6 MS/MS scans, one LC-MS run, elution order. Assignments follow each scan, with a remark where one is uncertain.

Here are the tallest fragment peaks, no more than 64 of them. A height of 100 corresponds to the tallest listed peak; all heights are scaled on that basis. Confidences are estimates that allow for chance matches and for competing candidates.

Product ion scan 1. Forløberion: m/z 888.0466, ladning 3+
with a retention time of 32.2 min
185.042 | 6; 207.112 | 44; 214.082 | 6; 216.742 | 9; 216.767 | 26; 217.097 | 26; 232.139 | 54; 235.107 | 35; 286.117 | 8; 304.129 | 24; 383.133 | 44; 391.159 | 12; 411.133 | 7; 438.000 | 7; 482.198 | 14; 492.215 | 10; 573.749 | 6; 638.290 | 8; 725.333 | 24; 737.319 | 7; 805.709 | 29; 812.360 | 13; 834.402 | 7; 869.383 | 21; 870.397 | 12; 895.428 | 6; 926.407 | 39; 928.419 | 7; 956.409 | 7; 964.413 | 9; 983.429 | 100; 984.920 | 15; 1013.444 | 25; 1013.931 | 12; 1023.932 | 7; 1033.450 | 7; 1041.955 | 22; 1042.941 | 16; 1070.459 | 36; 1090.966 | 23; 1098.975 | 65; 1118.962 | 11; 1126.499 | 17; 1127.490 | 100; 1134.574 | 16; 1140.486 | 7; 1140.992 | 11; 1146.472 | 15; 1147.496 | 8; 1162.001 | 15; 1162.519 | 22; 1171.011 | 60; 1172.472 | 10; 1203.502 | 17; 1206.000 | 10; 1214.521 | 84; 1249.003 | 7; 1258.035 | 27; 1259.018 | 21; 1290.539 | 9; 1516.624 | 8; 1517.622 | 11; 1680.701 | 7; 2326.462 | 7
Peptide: FSSSGGGGGGGRFSSSSGYGGGSSRVC(triox)GR - 90%
Molecular formula: C104H160N38O43S
Error: -1.6 ppm
Bonds covered: 22 of 28
Residues the ladder does not order: G11-R12, F13-S16, S24-R25, G28-R29
Ions assigned:
185.042 | 6 (none); 207.112 | 44 (a2); 214.082 | 6 (none); 216.742 | 9 (none); 216.767 | 26 (none); 217.097 | 26 (b2-18); 232.139 | 54 (y2); 235.107 | 35 (b2); 286.117 | 8 (none); 304.129 | 24 (b3-18); 383.133 | 44 (y3); 391.159 | 12 (b4-18); 411.133 | 7 (none); 438.000 | 7 (none); 482.198 | 14 (y4); 492.215 | 10 (y10^2+); 573.749 | 6 (y11^2+); 638.290 | 8 (none); 725.333 | 24 (y6); 737.319 | 7 (none); 805.709 | 29 (none); 812.360 | 13 (y7); 834.402 | 7 (none); 869.383 | 21 (y8); 870.397 | 12 (none); 895.428 | 6 (none); 926.407 | 39 (y9); 928.419 | 7 (none); 956.409 | 7 (y19^2+); 964.413 | 9 (b12); 983.429 | 100 (y10); 984.920 | 15 (y20^2+); 1013.444 | 25 (y21^2+); 1013.931 | 12 (none); 1023.932 | 7 (none); 1033.450 | 7 (y22-17^2+); 1041.955 | 22 (y22^2+); 1042.941 | 16 (none); 1070.459 | 36 (y23^2+); 1090.966 | 23 (b25^2+); 1098.975 | 65 (y24^2+); 1118.962 | 11 (y25-17^2+); 1126.499 | 17 (none); 1127.490 | 100 (y25^2+); 1134.574 | 16 (none); 1140.486 | 7 (b26^2+); 1140.992 | 11 (b26^2+ M+1); 1146.472 | 15 (none); 1147.496 | 8 (none); 1162.001 | 15 (y26-18^2+); 1162.519 | 22 (none); 1171.011 | 60 (y26^2+); 1172.472 | 10 (none); 1203.502 | 17 (y12); 1206.000 | 10 (y27-17^2+); 1214.521 | 84 (y27^2+); 1249.003 | 7 (none); 1258.035 | 27 (y28^2+); 1259.018 | 21 (none); 1290.539 | 9 (y13); 1516.624 | 8 (b18); 1517.622 | 11 (b18 M+1); 1680.701 | 7 (y17-18); 2326.462 | 7 (none)

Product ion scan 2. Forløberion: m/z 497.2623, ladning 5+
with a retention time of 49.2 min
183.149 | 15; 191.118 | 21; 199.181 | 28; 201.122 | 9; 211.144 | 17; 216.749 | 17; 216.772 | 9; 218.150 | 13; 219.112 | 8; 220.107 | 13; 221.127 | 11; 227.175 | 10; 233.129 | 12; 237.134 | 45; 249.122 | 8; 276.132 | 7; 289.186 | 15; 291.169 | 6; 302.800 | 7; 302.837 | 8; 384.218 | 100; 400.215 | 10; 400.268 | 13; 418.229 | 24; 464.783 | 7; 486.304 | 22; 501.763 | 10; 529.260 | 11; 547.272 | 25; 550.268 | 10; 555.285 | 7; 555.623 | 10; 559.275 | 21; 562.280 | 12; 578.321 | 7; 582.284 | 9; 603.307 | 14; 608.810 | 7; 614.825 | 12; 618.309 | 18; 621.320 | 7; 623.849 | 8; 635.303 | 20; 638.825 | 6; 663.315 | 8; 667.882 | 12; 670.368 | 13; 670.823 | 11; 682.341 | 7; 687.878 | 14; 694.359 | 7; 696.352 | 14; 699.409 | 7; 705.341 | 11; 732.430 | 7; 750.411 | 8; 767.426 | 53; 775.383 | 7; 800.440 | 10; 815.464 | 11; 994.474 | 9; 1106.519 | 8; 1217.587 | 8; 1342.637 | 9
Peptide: VHFTAERSAYYKPLLSAEEAAK with an M+1 precursor - 90%
Molecular formula: C113H173N29O34
Bonds covered: 9 of 21
Residues the ladder does not order: V1-H2, F3-Y11, K12-L14, A21-K22
Ions assigned:
183.149 | 15 (none); 191.118 | 21 (none); 199.181 | 28 (none); 201.122 | 9 (y2-17); 211.144 | 17 (none); 216.749 | 17 (none); 216.772 | 9 (none); 218.150 | 13 (y2); 219.112 | 8 (none); 220.107 | 13 (none); 221.127 | 11 (none); 227.175 | 10 (none); 233.129 | 12 (none); 237.134 | 45 (b2); 249.122 | 8 (none); 276.132 | 7 (none); 289.186 | 15 (y3); 291.169 | 6 (none); 302.800 | 7 (none); 302.837 | 8 (none); 384.218 | 100 (none); 400.215 | 10 (y4-18); 400.268 | 13 (none); 418.229 | 24 (y4); 464.783 | 7 (none); 486.304 | 22 (none); 501.763 | 10 (none); 529.260 | 11 (y5-18); 547.272 | 25 (y5); 550.268 | 10 (none); 555.285 | 7 (b14^3+); 555.623 | 10 (b14^3+ M+1); 559.275 | 21 (none); 562.280 | 12 (none); 578.321 | 7 (none); 582.284 | 9 (none); 603.307 | 14 (none); 608.810 | 7 (none); 614.825 | 12 (none); 618.309 | 18 (y6); 621.320 | 7 (none); 623.849 | 8 (none); 635.303 | 20 (none); 638.825 | 6 (none); 663.315 | 8 (b11^2+); 667.882 | 12 (none); 670.368 | 13 (none); 670.823 | 11 (none); 682.341 | 7 (none); 687.878 | 14 (none); 694.359 | 7 (none); 696.352 | 14 (none); 699.409 | 7 (none); 705.341 | 11 (y7); 732.430 | 7 (none); 750.411 | 8 (none); 767.426 | 53 (none); 775.383 | 7 (none); 800.440 | 10 (none); 815.464 | 11 (none); 994.474 | 9 (none); 1106.519 | 8 (none); 1217.587 | 8 (none); 1342.637 | 9 (none)

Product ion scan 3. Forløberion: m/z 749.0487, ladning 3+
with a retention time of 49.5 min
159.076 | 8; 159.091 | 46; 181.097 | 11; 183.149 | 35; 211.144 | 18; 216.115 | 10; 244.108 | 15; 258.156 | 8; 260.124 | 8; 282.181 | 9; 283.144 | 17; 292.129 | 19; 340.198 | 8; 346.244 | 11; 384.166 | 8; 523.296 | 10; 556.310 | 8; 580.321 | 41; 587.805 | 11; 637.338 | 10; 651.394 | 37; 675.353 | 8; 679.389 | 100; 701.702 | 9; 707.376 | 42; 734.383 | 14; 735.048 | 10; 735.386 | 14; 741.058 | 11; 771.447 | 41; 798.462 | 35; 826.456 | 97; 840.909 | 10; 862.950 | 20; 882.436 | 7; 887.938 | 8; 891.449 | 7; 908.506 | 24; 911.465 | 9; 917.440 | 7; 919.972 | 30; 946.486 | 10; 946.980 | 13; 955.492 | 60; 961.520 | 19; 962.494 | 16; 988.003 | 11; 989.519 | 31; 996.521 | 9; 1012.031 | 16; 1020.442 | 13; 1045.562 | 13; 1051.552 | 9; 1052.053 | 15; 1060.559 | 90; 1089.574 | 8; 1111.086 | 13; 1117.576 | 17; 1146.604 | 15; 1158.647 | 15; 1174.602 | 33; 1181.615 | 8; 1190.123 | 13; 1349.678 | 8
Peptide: ASREKTPLIDLCDGQAEQAAK with an M+1 precursor - 55%
Ions assigned:
159.076 | 8 (b2); 159.091 | 46 (none); 181.097 | 11 (none); 183.149 | 35 (none); 211.144 | 18 (none); 216.115 | 10 (none); 244.108 | 15 (none); 258.156 | 8 (none); 260.124 | 8 (none); 282.181 | 9 (none); 283.144 | 17 (none); 292.129 | 19 (none); 340.198 | 8 (none); 346.244 | 11 (none); 384.166 | 8 (none); 523.296 | 10 (none); 556.310 | 8 (b10^2+); 580.321 | 41 (none); 587.805 | 11 (none); 637.338 | 10 (none); 651.394 | 37 (none); 675.353 | 8 (none); 679.389 | 100 (none); 701.702 | 9 (none); 707.376 | 42 (none); 734.383 | 14 (none); 735.048 | 10 (none); 735.386 | 14 (none); 741.058 | 11 (none); 771.447 | 41 (none); 798.462 | 35 (none); 826.456 | 97 (none); 840.909 | 10 (b16-18^2+); 862.950 | 20 (none); 882.436 | 7 (none); 887.938 | 8 (none); 891.449 | 7 (none); 908.506 | 24 (none); 911.465 | 9 (none); 917.440 | 7 (y9); 919.972 | 30 (none); 946.486 | 10 (none); 946.980 | 13 (none); 955.492 | 60 (none); 961.520 | 19 (none); 962.494 | 16 (none); 988.003 | 11 (none); 989.519 | 31 (none); 996.521 | 9 (none); 1012.031 | 16 (none); 1020.442 | 13 (y10); 1045.562 | 13 (none); 1051.552 | 9 (none); 1052.053 | 15 (none); 1060.559 | 90 (none); 1089.574 | 8 (none); 1111.086 | 13 (none); 1117.576 | 17 (none); 1146.604 | 15 (none); 1158.647 | 15 (none); 1174.602 | 33 (none); 1181.615 | 8 (none); 1190.123 | 13 (none); 1349.678 | 8 (none)

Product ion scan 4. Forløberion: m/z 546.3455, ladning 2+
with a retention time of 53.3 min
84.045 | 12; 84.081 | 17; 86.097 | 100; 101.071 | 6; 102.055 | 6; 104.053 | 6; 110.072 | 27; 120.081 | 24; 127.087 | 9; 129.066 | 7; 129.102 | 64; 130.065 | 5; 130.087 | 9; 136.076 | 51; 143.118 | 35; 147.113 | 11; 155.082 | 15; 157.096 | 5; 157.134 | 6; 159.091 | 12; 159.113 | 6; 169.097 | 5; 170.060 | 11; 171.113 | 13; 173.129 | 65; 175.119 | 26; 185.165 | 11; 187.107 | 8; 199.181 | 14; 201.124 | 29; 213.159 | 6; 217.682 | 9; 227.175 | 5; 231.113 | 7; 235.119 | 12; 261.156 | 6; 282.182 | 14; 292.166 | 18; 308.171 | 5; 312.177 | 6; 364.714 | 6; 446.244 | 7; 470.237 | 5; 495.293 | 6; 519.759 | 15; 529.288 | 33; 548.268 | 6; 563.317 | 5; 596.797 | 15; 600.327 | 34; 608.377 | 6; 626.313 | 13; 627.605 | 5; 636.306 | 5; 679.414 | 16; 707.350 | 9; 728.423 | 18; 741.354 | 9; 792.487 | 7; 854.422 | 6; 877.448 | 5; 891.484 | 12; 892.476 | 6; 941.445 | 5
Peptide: VSLLALYKGK - 95%
Molecular formula: C52H90N12O13
Error: +1.3 ppm
Bonds covered: 5 of 9
Residues the ladder does not order: V1-S2, Y7-G9
Ions assigned:
84.045 | 12 (none); 84.081 | 17 (immonium K-17); 86.097 | 100 (immonium L/I); 101.071 | 6 (none); 102.055 | 6 (none); 104.053 | 6 (none); 110.072 | 27 (none); 120.081 | 24 (none); 127.087 | 9 (none); 129.066 | 7 (none); 129.102 | 64 (y1-18); 130.065 | 5 (none); 130.087 | 9 (y1-17); 136.076 | 51 (immonium Y); 143.118 | 35 (none); 147.113 | 11 (y1); 155.082 | 15 (none); 157.096 | 5 (none); 157.134 | 6 (none); 159.091 | 12 (none); 159.113 | 6 (a2); 169.097 | 5 (b2-18); 170.060 | 11 (none); 171.113 | 13 (none); 173.129 | 65 (none); 175.119 | 26 (none); 185.165 | 11 (none); 187.107 | 8 (b2); 199.181 | 14 (none); 201.124 | 29 (none); 213.159 | 6 (none); 217.682 | 9 (none); 227.175 | 5 (none); 231.113 | 7 (none); 235.119 | 12 (none); 261.156 | 6 (none); 282.182 | 14 (b3-18); 292.166 | 18 (none); 308.171 | 5 (none); 312.177 | 6 (none); 364.714 | 6 (none); 446.244 | 7 (none); 470.237 | 5 (none); 495.293 | 6 (y4); 519.759 | 15 (none); 529.288 | 33 (none); 548.268 | 6 (none); 563.317 | 5 (none); 596.797 | 15 (none); 600.327 | 34 (none); 608.377 | 6 (y5); 626.313 | 13 (none); 627.605 | 5 (none); 636.306 | 5 (none); 679.414 | 16 (y6); 707.350 | 9 (none); 728.423 | 18 (none); 741.354 | 9 (none); 792.487 | 7 (none); 854.422 | 6 (none); 877.448 | 5 (none); 891.484 | 12 (none); 892.476 | 6 (none); 941.445 | 5 (none)

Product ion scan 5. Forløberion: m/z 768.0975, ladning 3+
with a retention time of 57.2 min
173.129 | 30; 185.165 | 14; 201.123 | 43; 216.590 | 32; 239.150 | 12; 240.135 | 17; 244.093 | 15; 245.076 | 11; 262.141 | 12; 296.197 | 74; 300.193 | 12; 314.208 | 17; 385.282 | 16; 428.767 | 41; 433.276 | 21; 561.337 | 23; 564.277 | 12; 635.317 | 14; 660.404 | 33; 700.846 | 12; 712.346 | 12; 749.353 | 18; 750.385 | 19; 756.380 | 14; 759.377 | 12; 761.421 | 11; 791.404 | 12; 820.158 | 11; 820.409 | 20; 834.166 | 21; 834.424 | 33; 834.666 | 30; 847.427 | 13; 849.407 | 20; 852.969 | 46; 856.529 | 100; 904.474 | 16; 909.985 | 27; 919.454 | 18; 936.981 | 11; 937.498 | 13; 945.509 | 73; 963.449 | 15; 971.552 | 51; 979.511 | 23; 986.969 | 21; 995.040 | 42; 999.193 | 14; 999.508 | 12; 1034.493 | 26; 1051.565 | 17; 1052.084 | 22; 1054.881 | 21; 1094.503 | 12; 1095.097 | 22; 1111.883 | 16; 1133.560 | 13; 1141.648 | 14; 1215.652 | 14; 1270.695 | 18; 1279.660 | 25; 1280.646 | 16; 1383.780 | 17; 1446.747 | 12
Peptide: LSLVANPSHLEAVDPVVQGKTK - 99%
Molecular formula: C102H172N28O32
Error: +0.6 ppm
Bonds covered: 14 of 21
Residues the ladder does not order: P7-H9, A12-V13, P15-V16, G19-K22
Ions assigned:
173.129 | 30 (a2); 185.165 | 14 (none); 201.123 | 43 (b2); 216.590 | 32 (none); 239.150 | 12 (none); 240.135 | 17 (none); 244.093 | 15 (none); 245.076 | 11 (none); 262.141 | 12 (none); 296.197 | 74 (b3-18); 300.193 | 12 (internal SLV); 314.208 | 17 (b3); 385.282 | 16 (none); 428.767 | 41 (y8^2+); 433.276 | 21 (y4); 561.337 | 23 (y5); 564.277 | 12 (internal PSHLE); 635.317 | 14 (internal PSHLEA); 660.404 | 33 (y6); 700.846 | 12 (none); 712.346 | 12 (none); 749.353 | 18 (none); 750.385 | 19 (none); 756.380 | 14 (none); 759.377 | 12 (none); 761.421 | 11 (none); 791.404 | 12 (none); 820.158 | 11 (none); 820.409 | 20 (none); 834.166 | 21 (none); 834.424 | 33 (none); 834.666 | 30 (none); 847.427 | 13 (none); 849.407 | 20 (none); 852.969 | 46 (y16^2+); 856.529 | 100 (y8); 904.474 | 16 (none); 909.985 | 27 (y17^2+); 919.454 | 18 (none); 936.981 | 11 (y18-17^2+); 937.498 | 13 (none); 945.509 | 73 (y18^2+); 963.449 | 15 (none); 971.552 | 51 (y9); 979.511 | 23 (none); 986.969 | 21 (none); 995.040 | 42 (y19^2+); 999.193 | 14 (none); 999.508 | 12 (none); 1034.493 | 26 (none); 1051.565 | 17 (none); 1052.084 | 22 (none); 1054.881 | 21 (none); 1094.503 | 12 (none); 1095.097 | 22 (y21^2+); 1111.883 | 16 (none); 1133.560 | 13 (none); 1141.648 | 14 (y11); 1215.652 | 14 (b12-17); 1270.695 | 18 (y12); 1279.660 | 25 (none); 1280.646 | 16 (none); 1383.780 | 17 (y13); 1446.747 | 12 (b14)

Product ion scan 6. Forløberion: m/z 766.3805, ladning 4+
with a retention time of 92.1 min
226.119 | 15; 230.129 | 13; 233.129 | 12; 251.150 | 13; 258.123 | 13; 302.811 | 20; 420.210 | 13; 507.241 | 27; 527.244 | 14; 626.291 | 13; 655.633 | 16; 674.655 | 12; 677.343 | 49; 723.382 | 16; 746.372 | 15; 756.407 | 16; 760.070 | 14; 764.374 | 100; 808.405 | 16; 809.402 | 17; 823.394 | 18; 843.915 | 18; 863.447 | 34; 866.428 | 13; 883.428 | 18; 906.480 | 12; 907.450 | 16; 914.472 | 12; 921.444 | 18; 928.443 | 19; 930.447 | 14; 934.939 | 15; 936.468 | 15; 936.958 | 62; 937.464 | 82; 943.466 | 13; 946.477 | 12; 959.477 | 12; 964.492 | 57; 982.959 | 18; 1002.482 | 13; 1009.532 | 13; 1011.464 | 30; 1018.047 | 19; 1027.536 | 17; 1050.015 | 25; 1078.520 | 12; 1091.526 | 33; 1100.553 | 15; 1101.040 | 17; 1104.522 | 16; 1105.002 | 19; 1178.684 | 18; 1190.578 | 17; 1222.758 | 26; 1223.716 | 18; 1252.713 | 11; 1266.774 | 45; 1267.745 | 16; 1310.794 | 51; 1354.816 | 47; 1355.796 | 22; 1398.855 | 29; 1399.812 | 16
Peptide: WAQSGLIVSVGPPVESINPETVSGLSTGDK, carrying a calcium ion in place of two protons (+37.947 Da) at an undetermined site - 40%
Ions assigned:
226.119 | 15 (none); 230.129 | 13 (a2); 233.129 | 12 (none); 251.150 | 13 (none); 258.123 | 13 (b2); 302.811 | 20 (none); 420.210 | 13 (y4); 507.241 | 27 (y5); 527.244 | 14 (none); 626.291 | 13 (b6-17); 655.633 | 16 (none); 674.655 | 12 (none); 677.343 | 49 (y7); 723.382 | 16 (none); 746.372 | 15 (y8-18); 756.407 | 16 (b7); 760.070 | 14 (none); 764.374 | 100 (y8); 808.405 | 16 (none); 809.402 | 17 (none); 823.394 | 18 (none); 843.915 | 18 (none); 863.447 | 34 (y9); 866.428 | 13 (none); 883.428 | 18 (none); 906.480 | 12 (none); 907.450 | 16 (none); 914.472 | 12 (none); 921.444 | 18 (none); 928.443 | 19 (none); 930.447 | 14 (none); 934.939 | 15 (none); 936.468 | 15 (none); 936.958 | 62 (none); 937.464 | 82 (none); 943.466 | 13 (none); 946.477 | 12 (y10-18); 959.477 | 12 (none); 964.492 | 57 (y10); 982.959 | 18 (y19^2+); 1002.482 | 13 (y20-18^2+); 1009.532 | 13 (none); 1011.464 | 30 (y20^2+); 1018.047 | 19 (none); 1027.536 | 17 (none); 1050.015 | 25 (none); 1078.520 | 12 (none); 1091.526 | 33 (none); 1100.553 | 15 (none); 1101.040 | 17 (none); 1104.522 | 16 (y22^2+); 1105.002 | 19 (none); 1178.684 | 18 (none); 1190.578 | 17 (y12); 1222.758 | 26 (none); 1223.716 | 18 (none); 1252.713 | 11 (none); 1266.774 | 45 (none); 1267.745 | 16 (none); 1310.794 | 51 (none); 1354.816 | 47 (none); 1355.796 | 22 (none); 1398.855 | 29 (none); 1399.812 | 16 (none)

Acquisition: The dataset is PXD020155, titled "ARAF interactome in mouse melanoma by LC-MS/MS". Material from Mus musculus was analysed. Conditions of this sample: strain: NRAS-mutated mouse melanoma cells; material: cultured melanoma cells; medium: HAM F-12 with 10% fetal bovine serum; extract: anti-ARAF immunoprecipitation, on-bead tryptic digest. The peptides come from proteins digested with trypsin. Measured on Q Exactive HF-X (HCD).